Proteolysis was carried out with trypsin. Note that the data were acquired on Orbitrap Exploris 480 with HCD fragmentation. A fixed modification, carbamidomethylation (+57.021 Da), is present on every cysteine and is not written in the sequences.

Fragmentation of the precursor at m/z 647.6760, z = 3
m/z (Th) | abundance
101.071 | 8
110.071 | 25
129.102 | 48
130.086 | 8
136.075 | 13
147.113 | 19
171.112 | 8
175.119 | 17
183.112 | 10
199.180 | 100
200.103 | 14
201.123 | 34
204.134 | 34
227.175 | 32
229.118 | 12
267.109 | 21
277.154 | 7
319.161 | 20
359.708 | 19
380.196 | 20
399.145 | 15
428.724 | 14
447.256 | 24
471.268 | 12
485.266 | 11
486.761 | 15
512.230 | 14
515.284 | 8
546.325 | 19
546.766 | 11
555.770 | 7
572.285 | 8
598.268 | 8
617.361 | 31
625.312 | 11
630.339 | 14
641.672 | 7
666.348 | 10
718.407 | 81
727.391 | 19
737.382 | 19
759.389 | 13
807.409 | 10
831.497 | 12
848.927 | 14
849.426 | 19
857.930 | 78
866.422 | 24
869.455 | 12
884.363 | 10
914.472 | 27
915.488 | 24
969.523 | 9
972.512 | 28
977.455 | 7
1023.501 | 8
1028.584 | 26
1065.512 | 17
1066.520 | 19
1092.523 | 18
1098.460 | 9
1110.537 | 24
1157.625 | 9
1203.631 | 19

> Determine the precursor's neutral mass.
1940.006 Da, calculated as (m/z − 1.00728) × 3.

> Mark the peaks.
| m/z | ion |
|---|---|
| 110.07 | imm(H) |
| 129.10 | y1-H2O |
| 130.09 | y1-NH3 |
| 147.11 | y1 |
| 171.11 | IG internal |
| 183.11 | SI-H2O internal |
| 199.18 | a2 |
| 201.12 | SI internal |
| 204.13 | y2 |
| 227.18 | b2 |
| 319.16 | y3 |
| 359.71 | y7 2+ |
| 399.15 | TCH internal |
| 447.26 | y4 |
| 512.23 | ITCH internal |
| 546.33 | y5 |
| 546.77 | b11-H2O 2+ |
| 555.77 | b11 2+ |
| 572.29 | y17 3+ |
| 617.36 | y6 |
| 625.31 | b5 |
| 641.67 | p-H2O 3+ |
| 718.41 | y7 |
| 727.39 | y15 2+ |
| 807.41 | y16 2+ |
| 831.50 | y8 |
| 848.93 | y17-H2O 2+ |
| 849.43 | y17-H2O 2+ isotope |
| 857.93 | y17 2+ |
| 869.46 | b17 2+ |
| 914.47 | y18 2+ |
| 1023.50 | b10 |
| 1092.52 | b11-H2O |
| 1110.54 | b11 |
| 1203.63 | y13 |

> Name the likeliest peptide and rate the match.
- IITCHIGNGGSITAVKDGK, 99%